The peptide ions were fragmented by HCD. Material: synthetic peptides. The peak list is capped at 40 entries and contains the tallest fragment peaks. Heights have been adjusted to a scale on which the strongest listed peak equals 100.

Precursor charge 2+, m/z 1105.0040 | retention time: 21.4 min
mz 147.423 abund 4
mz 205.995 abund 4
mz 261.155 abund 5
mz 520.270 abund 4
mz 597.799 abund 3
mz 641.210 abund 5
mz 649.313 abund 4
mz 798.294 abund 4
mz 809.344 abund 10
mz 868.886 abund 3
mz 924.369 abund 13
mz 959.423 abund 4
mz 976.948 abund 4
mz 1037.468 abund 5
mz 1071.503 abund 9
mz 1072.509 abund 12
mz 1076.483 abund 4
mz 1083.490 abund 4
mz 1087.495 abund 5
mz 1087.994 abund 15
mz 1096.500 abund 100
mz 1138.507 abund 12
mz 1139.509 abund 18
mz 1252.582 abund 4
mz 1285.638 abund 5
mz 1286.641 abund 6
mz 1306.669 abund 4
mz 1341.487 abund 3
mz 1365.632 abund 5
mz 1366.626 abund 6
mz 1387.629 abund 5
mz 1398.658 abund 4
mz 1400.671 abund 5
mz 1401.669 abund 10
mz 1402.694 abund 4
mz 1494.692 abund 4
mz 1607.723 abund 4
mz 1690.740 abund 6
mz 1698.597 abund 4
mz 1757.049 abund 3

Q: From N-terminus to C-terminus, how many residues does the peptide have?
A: A total of 19 residues.

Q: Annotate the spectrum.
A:
- y2, 261.155
- y5, 520.270
- y6, 649.313
- y7, 809.344
- y8, 924.369
- y9, 1037.468
- y10, 1138.507
- y12, 1365.632
- y14, 1607.723
- b9, 1071.503
- b11, 1285.638
- b12, 1400.671
- precursor-NH3^2+, 1096.500
- b9 isotope, 1072.509
- b11 isotope, 1286.641
- y12 isotope, 1366.626

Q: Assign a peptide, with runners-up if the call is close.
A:
- EKDTQNQNITLDC(+57.02)EGTTNK	99%